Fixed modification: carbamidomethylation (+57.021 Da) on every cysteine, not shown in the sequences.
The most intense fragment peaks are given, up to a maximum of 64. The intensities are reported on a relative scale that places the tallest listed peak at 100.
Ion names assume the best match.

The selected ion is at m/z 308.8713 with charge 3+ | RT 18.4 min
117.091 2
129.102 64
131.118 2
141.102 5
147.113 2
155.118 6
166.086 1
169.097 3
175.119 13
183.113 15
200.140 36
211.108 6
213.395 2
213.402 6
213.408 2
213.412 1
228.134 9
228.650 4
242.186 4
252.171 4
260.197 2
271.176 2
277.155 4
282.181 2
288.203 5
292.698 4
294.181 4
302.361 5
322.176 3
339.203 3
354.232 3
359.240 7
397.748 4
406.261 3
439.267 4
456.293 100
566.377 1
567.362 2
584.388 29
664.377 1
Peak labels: 456.293 (b4) | 129.102 (y1-H2O) | 584.388 (b5) | 439.267 (b4-NH3) | 397.748 (y7-NH3++) | 292.698 (b5++) | 228.650 (b4++) | 406.261 (y7++) | 567.362 (b5-NH3) | 271.176 (y7+++) | 147.113 (y1) | 566.377 (b5-H2O)
Rank 1: LRVSKPPK (0.80); or none of these (0.20)

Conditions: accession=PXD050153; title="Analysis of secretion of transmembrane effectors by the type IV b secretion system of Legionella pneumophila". This sample is of Legionella pneumophila origin. Proteins were digested with trypsin. MS/MS on Q Exactive, fragmentation by HCD.